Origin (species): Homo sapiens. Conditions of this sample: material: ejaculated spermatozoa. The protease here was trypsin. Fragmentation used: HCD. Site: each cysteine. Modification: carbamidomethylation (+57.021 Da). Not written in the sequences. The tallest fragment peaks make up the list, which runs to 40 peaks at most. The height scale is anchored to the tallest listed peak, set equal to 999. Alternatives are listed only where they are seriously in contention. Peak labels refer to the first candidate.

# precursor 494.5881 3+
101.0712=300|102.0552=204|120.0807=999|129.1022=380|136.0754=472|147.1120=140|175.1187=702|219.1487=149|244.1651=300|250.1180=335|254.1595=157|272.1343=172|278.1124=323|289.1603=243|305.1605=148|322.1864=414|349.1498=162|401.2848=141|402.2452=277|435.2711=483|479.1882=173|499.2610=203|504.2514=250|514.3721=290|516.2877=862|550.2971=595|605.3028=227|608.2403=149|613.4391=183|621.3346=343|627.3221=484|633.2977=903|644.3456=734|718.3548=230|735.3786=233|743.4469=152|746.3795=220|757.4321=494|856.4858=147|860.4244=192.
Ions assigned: 101.0712 Q immonium | 120.0807 F immonium | 136.0754 Y immonium | 175.1187 y1 | 250.1180 a2 | 272.1343 y2-17 | 278.1124 b2 | 289.1603 y2 | 349.1498 internal-NSF | 402.2452 y3 | 479.1882 b4 | 499.2610 y4-17 | 516.2877 y4 | 608.2403 b5-18 | 627.3221 y5-17 | 644.3456 y5 | 757.4321 y6
Peptide matches:
* NYNSFVLQNLNR (prob. 99%)
Share of listed intensity explained: 52% | Bonds covered: 8 of 11 | Source protein: Calicin (CCIN, Q13939) | Location: 9-20 | Precursor neutral mass: 1480.742 Da | Residues whose order the peaks leave open: N1-Y2, N3-S4, F5-V6